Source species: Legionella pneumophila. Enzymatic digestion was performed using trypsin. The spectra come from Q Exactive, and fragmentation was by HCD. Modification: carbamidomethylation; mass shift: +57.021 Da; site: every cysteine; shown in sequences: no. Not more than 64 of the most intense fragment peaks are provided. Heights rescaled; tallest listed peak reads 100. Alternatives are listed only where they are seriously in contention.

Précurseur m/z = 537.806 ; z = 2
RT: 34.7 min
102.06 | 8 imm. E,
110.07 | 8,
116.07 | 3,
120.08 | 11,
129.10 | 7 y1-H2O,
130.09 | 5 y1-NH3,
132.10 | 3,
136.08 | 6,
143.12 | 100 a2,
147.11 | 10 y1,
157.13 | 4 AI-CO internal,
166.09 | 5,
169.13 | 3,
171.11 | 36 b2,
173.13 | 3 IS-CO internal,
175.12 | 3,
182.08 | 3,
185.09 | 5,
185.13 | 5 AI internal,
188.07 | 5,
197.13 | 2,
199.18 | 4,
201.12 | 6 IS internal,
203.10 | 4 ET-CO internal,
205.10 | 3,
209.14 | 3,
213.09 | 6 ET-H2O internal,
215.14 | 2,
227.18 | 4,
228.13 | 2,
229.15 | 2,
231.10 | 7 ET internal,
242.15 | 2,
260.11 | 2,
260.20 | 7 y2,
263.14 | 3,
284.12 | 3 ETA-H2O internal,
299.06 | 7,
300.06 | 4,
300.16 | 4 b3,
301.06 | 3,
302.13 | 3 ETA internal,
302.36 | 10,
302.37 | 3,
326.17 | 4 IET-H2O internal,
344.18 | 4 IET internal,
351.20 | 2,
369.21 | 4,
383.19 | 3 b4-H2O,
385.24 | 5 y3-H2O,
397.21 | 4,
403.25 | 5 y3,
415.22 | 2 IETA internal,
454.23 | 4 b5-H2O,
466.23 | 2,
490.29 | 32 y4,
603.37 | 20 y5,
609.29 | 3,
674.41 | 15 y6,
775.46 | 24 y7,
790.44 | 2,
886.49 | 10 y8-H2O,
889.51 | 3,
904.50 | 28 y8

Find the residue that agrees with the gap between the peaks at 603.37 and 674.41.
The spacing comes out at 71.04. That corresponds to alanine (A), residue mass 71.04.

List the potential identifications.
GIETAISE(me)LK
Estimated probability: 0.90

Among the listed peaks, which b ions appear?
b2 and b3.